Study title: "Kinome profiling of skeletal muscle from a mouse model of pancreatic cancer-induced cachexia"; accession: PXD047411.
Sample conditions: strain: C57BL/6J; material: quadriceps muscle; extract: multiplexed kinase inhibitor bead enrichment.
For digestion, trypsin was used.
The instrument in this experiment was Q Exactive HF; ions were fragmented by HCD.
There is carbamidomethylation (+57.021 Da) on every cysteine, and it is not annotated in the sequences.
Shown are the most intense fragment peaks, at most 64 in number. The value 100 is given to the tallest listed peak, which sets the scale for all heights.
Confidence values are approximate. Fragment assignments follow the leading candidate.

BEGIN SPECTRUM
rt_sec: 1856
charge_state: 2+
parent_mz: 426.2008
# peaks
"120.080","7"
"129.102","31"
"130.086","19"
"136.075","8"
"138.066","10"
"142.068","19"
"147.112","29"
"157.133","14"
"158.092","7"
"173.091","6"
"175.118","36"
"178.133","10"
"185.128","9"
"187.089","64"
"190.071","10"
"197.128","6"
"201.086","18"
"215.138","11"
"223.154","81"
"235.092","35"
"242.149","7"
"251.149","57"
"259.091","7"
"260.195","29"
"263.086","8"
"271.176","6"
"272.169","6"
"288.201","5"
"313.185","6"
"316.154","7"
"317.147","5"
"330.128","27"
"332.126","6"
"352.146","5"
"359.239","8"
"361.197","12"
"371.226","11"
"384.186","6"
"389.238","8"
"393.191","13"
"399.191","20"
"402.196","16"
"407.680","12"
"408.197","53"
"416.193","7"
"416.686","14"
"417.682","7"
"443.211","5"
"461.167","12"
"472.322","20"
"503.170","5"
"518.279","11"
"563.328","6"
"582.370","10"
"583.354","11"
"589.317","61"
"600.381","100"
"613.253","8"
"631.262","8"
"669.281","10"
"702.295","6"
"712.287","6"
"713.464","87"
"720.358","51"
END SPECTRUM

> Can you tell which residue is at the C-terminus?
K (lysine).

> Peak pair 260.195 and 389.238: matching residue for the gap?
Taking the difference yields 129.043, in agreement with glutamate (E), residue mass 129.043.

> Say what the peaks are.
129.102 y1-H2O; 130.086 y1-NH3; 147.112 y1; 235.092 a2; 260.195 y2; 263.086 b2; 330.128 int AEE; 332.126 int MAE; 371.226 y3-H2O; 389.238 y3; 443.211 int AEEL; 461.167 int MAEE; 518.279 y4; 589.317 y5; 720.358 y6

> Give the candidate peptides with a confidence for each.
MMAEELK (99%)